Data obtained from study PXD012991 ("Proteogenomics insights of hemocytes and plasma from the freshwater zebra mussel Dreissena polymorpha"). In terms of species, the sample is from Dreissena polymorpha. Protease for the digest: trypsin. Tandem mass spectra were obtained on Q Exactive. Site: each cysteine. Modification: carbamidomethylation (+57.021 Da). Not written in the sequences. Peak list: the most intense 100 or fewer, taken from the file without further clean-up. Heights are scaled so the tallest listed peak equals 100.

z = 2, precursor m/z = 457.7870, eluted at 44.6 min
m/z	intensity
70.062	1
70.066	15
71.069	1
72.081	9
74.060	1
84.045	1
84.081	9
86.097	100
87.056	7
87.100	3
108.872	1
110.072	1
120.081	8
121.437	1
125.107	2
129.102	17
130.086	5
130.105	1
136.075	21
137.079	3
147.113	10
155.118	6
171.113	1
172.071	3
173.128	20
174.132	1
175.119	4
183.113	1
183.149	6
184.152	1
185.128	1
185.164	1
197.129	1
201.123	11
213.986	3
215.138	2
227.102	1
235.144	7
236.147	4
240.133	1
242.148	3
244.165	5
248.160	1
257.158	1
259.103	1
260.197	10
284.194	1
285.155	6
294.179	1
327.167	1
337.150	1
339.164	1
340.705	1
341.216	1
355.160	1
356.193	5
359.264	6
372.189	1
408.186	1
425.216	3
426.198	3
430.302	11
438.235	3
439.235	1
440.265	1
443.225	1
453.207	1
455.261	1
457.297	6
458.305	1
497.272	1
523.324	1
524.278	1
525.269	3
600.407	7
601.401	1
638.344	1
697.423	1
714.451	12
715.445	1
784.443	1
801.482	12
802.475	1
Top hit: LSNGIAVLK (confident, 99%)
Calculated monoisotopic mass: 913.5597 Da
Bonds covered: 8 of 8
Taxon: Dreissena polymorpha
Precursor neutral mass: 913.559 Da
Annotated peaks: y1 147.11, y2 260.20, y3 359.26, y4 430.30, y6 600.41, y7 714.45, y8 801.48, b2 201.12, b4 372.19, y1-H2O 129.10, y1-NH3 130.09, y7-NH3 697.42, b2-H2O 183.11, b4-NH3 355.16, b7-NH3 638.34, a2 173.13, int(GI) 171.11, int(NG) 172.07, int(IA) 185.13, int(GIA) 242.15, int(SNG) 259.10, int(IAV) 284.19, int(NGI) 285.16, int(GIAV) 341.22, int(NGIA) 356.19, immonium V 72.08, immonium K-NH3 84.08, immonium L/I 86.10, immonium N 87.06, immonium L/I 13C 87.10, y1-H2O 13C 130.11, a2 13C 174.13